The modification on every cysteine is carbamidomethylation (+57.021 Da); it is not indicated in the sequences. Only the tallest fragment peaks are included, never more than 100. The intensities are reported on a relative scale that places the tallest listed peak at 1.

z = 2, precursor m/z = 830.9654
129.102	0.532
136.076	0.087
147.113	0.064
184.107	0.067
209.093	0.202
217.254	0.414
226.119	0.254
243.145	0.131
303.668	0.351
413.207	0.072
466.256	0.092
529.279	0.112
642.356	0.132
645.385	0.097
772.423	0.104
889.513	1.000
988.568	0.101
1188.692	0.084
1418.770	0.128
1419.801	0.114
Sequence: NKTESLVPFGLNITK (very likely, 90%)
Formula: C75H125N19O23
Explained intensity: 66%
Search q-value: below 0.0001
Precursor neutral mass: 1659.916 Da
Marked peaks: 889.513 -> y8 | 129.102 -> y1-H2O | 226.119 -> b2-NH3 | 642.356 -> int PFGLNI | 243.145 -> b2 | 1418.770 -> y13 | 529.279 -> int PFGLN | 772.423 -> b7 | 988.568 -> y9 | 645.385 -> y6 | 1188.692 -> y11 | 147.113 -> y1

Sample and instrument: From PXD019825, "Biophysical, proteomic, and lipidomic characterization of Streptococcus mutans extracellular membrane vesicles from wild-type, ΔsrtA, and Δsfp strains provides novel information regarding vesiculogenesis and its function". Sample organism: Streptococcus mutans serotype C. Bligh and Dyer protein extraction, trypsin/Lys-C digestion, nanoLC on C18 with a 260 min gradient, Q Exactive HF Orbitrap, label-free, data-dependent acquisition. Conditions of this sample: material: cytoplasmic membrane; medium: Terleckyj defined medium; genotype: wild type. Peptides were produced with trypsin as the protease. For these measurements the instrument was Q Exactive HF.